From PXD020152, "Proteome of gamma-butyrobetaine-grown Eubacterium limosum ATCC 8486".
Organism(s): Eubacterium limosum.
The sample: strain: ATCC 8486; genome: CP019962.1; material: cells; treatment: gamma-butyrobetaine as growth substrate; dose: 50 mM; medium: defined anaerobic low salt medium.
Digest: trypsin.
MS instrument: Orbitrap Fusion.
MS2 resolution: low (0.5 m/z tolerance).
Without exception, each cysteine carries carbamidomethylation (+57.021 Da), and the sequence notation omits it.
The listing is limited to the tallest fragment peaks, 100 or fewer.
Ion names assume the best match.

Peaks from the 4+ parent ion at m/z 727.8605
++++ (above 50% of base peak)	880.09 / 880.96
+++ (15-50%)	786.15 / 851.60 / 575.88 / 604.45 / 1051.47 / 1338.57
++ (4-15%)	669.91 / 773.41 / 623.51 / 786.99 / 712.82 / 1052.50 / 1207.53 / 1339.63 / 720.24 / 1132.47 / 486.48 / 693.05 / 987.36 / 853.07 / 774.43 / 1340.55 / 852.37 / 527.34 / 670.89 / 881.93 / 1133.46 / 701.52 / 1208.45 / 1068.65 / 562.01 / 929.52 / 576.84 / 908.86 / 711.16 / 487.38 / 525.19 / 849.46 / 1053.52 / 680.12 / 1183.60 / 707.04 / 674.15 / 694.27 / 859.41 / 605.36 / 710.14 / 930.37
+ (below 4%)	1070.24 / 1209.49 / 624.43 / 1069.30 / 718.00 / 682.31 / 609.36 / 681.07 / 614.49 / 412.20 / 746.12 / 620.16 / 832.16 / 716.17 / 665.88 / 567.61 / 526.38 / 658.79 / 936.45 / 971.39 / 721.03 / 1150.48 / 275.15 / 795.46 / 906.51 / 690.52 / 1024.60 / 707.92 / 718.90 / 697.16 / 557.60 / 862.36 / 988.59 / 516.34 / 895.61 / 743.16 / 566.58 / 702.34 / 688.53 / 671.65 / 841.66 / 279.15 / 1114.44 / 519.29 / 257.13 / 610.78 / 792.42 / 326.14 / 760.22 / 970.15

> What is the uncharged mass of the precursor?
The neutral mass is 2907.413 Da, from (m/z − 1.00728) × 4.

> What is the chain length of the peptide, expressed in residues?
Residues: 27.

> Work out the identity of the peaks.
275.15 = y2, 849.46 = y7, 1132.47 = y10, 623.51 = y11^2+, 486.48 = y13^3+, 786.15 = y14^2+, 851.60 = y15^2+, 880.09 = y16^2+, 929.52 = y17^2+, 987.36 = y18^2+, 1068.65 = y19^2+, 712.82 = y19^3+, 527.34 = b6, 773.41 = b8, 936.45 = b9, 1051.47 = b10, 1150.48 = b11, 575.88 = b11^2+, 1207.53 = b12, 604.45 = b12^2+, 1338.57 = b13, 669.91 = b13^2+, 720.24 = y13-H2O^2+, 774.43 = b8 iso1, 1052.50 = b10 iso1, 1133.46 = y10 iso1, 1208.45 = b12 iso1, 1339.63 = b13 iso1

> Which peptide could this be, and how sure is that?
{"LAGADVFVYDVGMIPDLPADCEAVDKK": "near certain, 98%"}

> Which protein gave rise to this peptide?
Nicotinate-nucleotide--dimethylbenzimidazole phosphoribosyltransferase (cobT, A0AAC9QVE1), residues 104 to 130.

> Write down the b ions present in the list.
b6, b8, b9, b10, b11, b12 and b13.

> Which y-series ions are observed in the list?
y2, y7, y10, y11, y13, y14, y15, y16, y17, y18 and y19.